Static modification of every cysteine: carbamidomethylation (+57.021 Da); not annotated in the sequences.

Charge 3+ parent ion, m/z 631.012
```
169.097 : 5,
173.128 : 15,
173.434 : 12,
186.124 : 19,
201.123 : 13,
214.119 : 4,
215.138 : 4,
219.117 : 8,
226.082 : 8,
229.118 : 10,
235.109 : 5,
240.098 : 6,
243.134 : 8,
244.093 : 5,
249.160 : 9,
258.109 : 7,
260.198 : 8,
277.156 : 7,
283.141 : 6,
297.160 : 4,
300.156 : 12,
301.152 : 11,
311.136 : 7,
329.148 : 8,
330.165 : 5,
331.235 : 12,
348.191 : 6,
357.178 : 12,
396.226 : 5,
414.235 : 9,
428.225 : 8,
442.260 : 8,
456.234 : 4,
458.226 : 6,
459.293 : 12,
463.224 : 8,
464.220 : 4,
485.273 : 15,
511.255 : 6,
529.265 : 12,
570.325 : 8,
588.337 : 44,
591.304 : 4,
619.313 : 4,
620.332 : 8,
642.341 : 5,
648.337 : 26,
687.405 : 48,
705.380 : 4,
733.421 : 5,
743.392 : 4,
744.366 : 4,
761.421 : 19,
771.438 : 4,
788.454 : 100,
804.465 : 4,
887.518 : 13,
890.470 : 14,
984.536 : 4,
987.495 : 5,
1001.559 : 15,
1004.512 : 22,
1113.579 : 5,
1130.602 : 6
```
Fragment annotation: 169.10 [b2-NH3], 173.13 [VT-CO internal], 186.12 [b2], 201.12 [VT internal], 214.12 [NV internal], 215.14 [LE-CO internal], 226.08 [EN-H2O internal], 229.12 [DL internal], 235.11 [AY internal], 240.10 [EQ-H2O internal], 243.13 [LE internal], 244.09 [EN internal], 249.16 [YL-CO internal], 258.11 [EQ internal], 260.20 [y2], 277.16 [YL internal], 283.14 [b3-H2O], 300.16 [DLA internal], 301.15 [b3], 311.14 [EQA-H2O internal], 329.15 [EQA internal], 330.17 [TVE internal], 331.24 [y3], 348.19 [LAY internal], 357.18 [LEN internal], 396.23 [b4-H2O], 414.24 [b4], 458.23 [TVEQ internal], 459.29 [y4], 485.27 [b5], 570.33 [y5-H2O], 588.34 [y5], 648.34 [b6], 687.41 [y6], 733.42 [a7], 761.42 [b7], 788.45 [y7], 887.52 [y8], 890.47 [b8], 984.54 [y9-NH3], 1001.56 [y9], 1004.51 [b9], 1113.58 [y10-NH3], 1130.60 [y10]
What it could be: {"GKDLAYLENVTVEQALK": "99%"}
Formula: C84H139N21O28 | Calculated monoisotopic mass: 1890.0098 Da | Cleavages seen: 14 of 16 | Protein match: 1-deoxy-D-xylulose 5-phosphate reductoisomerase (dxr, Q8R622) | Species: Fusobacterium nucleatum | Measured neutral mass: 1890.014 Da | Residues the ladder does not order: G1-K2, L16-K17

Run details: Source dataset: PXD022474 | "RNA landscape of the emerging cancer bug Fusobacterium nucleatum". The sample was taken from Fusobacterium nucleatum subsp. nucleatum ATCC 23726. Conditions of this sample: strain: ATCC 23726. The protease here was trypsin. Data were collected with HCD fragmentation on Orbitrap Fusion.